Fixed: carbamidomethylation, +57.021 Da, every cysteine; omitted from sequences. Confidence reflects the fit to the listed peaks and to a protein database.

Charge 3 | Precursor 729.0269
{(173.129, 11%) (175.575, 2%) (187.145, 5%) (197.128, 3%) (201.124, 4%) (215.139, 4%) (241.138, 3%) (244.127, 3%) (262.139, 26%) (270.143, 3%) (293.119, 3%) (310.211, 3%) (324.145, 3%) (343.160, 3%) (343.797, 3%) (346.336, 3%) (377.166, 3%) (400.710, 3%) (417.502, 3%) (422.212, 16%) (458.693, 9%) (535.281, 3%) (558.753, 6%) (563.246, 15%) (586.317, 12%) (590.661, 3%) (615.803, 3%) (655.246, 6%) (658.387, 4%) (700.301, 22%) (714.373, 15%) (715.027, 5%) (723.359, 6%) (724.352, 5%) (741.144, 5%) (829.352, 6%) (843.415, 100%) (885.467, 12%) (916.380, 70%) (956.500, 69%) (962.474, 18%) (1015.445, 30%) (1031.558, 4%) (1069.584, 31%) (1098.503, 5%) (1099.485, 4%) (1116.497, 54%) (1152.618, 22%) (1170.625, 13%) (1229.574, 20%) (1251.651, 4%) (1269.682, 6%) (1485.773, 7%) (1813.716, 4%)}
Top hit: (carb)-AMARLQELLTVSEHWDDK
How sure: almost certain
Chemical formula: C94H149N27O31S | Intensity explained: 86% | Backbone bonds with an ion: 12 of 17 | Species: Homo sapiens
Assigned peaks: {"262.139": "y2", "377.166": "y3", "563.246": "y4", "700.301": "y5", "829.352": "y6", "916.380": "y7", "458.693": "y7 2+", "1015.445": "y8", "1116.497": "y9", "558.753": "y9 2+", "1229.574": "y10", "586.317": "b5", "714.373": "b6", "843.415": "b7", "422.212": "b7 2+", "956.500": "b8", "1069.584": "b9", "1170.625": "b10", "1485.773": "b13", "962.474": "b16 2+", "244.127": "y2-H2O", "1152.618": "b10-H2O", "723.359": "precursor-NH3 3+", "173.129": "int. TV-CO", "187.145": "int. LT-CO", "197.128": "int. LT-H2O", "201.124": "int. TV", "215.139": "int. LT", "324.145": "int. HW"}

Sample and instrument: Source species: Homo sapiens. Sample conditions: strain: U2OS; treatment: hydroxyurea; time: 2 h; extract: His10-SUMO-2 conjugate purification (denaturing). The sample was digested using trypsin. Precursor fragmentation: HCD.